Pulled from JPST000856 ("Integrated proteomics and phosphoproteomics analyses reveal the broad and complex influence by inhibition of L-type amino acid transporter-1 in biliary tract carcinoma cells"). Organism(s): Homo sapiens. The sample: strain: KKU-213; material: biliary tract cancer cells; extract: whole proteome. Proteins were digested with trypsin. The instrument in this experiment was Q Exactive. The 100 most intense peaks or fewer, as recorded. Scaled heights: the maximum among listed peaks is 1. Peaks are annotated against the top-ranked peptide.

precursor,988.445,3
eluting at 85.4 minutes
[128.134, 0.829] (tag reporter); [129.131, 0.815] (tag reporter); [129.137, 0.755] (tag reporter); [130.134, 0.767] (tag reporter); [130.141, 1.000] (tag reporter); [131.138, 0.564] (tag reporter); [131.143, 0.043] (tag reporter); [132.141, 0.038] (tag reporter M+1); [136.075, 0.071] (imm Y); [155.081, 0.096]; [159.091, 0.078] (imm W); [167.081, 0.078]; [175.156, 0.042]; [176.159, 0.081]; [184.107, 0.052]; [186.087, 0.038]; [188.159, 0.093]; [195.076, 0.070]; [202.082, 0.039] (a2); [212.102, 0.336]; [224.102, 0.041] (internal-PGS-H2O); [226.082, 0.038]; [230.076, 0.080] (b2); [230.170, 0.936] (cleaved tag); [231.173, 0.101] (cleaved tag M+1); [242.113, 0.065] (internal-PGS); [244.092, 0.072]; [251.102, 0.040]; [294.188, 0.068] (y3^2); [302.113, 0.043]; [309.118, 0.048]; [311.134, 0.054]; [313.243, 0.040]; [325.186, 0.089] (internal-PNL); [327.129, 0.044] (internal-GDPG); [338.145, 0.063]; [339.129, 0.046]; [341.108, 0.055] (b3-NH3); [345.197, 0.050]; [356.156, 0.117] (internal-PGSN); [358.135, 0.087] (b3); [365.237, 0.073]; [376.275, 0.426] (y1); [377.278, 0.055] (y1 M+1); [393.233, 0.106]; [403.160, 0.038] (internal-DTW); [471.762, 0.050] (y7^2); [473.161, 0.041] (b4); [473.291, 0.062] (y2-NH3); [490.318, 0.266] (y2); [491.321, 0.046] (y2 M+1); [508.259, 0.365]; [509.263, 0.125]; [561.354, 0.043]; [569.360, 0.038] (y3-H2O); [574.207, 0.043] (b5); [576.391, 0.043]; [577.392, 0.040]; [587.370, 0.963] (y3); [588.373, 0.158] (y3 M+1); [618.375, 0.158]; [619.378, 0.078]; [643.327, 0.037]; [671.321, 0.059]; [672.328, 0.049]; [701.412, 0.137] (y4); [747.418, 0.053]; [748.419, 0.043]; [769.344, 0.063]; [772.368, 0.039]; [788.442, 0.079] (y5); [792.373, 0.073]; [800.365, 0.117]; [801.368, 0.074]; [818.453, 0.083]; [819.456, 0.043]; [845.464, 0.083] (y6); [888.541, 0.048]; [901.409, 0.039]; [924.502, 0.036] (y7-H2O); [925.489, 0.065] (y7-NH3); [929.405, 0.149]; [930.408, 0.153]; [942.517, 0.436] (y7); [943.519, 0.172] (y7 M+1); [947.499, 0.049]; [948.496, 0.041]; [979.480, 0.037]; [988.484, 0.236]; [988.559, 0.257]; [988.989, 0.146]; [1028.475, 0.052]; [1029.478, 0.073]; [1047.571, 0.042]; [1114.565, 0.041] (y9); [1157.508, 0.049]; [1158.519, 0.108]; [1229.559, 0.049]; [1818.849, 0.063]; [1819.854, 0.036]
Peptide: NDQDTWDYTNPNLSGQGDPGSNPNK(tmt), 99%
Mods: a TMT 6/10/11-plex tag on K25
Matched intensity: 68%
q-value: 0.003
Protein match: Heterogeneous nuclear ribonucleoprotein L (HNRNPL, P14866)
Position in protein: 278-302